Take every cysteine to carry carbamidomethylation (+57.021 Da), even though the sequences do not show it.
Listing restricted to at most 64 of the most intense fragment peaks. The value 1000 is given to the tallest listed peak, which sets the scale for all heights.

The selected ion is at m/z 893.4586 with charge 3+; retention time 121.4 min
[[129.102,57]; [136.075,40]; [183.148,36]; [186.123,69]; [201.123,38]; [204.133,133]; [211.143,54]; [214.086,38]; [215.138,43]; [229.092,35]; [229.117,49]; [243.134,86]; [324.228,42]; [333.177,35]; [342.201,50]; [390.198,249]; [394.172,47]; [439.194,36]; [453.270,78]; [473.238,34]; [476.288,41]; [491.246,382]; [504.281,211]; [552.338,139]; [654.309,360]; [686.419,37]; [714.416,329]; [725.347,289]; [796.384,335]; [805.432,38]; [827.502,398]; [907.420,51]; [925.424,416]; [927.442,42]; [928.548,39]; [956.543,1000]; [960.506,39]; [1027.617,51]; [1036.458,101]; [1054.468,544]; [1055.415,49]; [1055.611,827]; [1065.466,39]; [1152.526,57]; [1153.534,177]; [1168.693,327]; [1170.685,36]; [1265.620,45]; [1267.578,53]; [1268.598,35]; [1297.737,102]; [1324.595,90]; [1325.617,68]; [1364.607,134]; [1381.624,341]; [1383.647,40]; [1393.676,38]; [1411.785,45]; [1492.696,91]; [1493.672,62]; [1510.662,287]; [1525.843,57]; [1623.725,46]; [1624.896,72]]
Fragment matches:
204.133  y2
333.177  y3
390.198  y4
491.246  y5
654.309  y6
725.347  y7
796.384  y8
925.424  y9
1054.468  y10
1153.534  y11
1267.578  y12
1324.595  y13
1381.624  y14
1510.662  y15
504.281  b4
714.416  b6
827.502  b7
956.543  b8
1055.611  b9
1168.693  b10
1297.737  b11
1411.785  b13
1624.896  b15
129.102  y1-H2O
186.123  y2-H2O
473.238  y5-H2O
907.420  y9-H2O
1036.458  y10-H2O
1364.607  y14-NH3
476.288  a4
686.419  a6
928.548  a8
1027.617  a9
183.148  internal LP-CO
201.123  internal DL-CO
211.143  internal LP
215.138  internal IE-CO
229.092  internal GGN
229.117  internal DL
243.134  internal IE
324.228  internal LPI
342.201  internal IEV
453.270  internal PIIE
552.338  internal PIIEV
136.075  immonium Y
Candidates, best first:
1) KFDLPIIEVIEGGNVEEAAYTGEGK, 99%
Monoisotopic mass: 2677.3487 Da
Cleavages seen: 19 of 24
Organism: Staphylococcus aureus

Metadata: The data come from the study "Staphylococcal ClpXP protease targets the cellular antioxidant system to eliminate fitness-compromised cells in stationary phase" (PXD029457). The specimen is from Staphylococcus aureus. Digestion of the proteins employed trypsin. The spectra were recorded on Orbitrap Fusion Lumos.